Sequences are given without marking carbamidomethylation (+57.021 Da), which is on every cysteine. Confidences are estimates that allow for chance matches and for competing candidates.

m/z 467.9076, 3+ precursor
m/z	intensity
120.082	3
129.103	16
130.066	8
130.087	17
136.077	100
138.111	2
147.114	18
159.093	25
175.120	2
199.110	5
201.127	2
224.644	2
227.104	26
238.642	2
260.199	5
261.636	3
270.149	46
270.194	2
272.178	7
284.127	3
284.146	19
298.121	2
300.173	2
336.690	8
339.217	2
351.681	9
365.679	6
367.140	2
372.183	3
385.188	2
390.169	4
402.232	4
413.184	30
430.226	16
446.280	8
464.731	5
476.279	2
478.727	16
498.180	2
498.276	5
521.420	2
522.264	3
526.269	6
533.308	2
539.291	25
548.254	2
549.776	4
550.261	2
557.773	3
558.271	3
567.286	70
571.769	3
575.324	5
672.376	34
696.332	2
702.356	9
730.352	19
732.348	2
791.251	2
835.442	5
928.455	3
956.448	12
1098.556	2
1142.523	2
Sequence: RLCHYPEWIK 0.99
Modifications: only the fixed ones
Formula: C65H96N18O15S
Mass error: -1.0 ppm
Backbone bonds with an ion: 8 of 9
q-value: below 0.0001
Measured neutral mass: 1400.701 Da
Stretches of unproven order: R1-L2
Peak assignments: {"y1": 147.114, "y2": 260.199, "y3": 446.280, "y4": 575.324, "y5": 672.376, "y5²⁺": 336.690, "y6": 835.442, "b2": 270.194, "b3": 430.226, "b4": 567.286, "b4²⁺": 284.146, "b5": 730.352, "b5²⁺": 365.679, "b7": 956.448, "b7²⁺": 478.727, "b8": 1142.523, "b8²⁺": 571.769, "y1-H2O": 129.103, "y1-NH3": 130.087, "b4-NH3": 550.261, "a3": 402.232, "a4": 539.291, "a5": 702.356, "a7": 928.455, "PE-CO internal": 199.110, "PE internal": 227.104, "WI-CO internal": 272.178, "WI internal": 300.173, "YPE internal": 390.169, "PEW internal": 413.184, "PEWI internal": 526.269, "Y immonium": 136.077, "W immonium": 159.093}

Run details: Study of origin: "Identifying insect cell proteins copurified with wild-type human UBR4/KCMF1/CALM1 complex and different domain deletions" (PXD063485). The sample was sourced from Trichoplusia ni. Experimental condition: strain: High Five cells; material: purified recombinant human UBR4/KCMF1/CALM1 complex with copurified insect proteins; extract: HisTrap affinity and size-exclusion purification. Enzymatic digestion was performed using trypsin. For these measurements the instrument was Orbitrap Exploris 480 and fragmentation was done by HCD.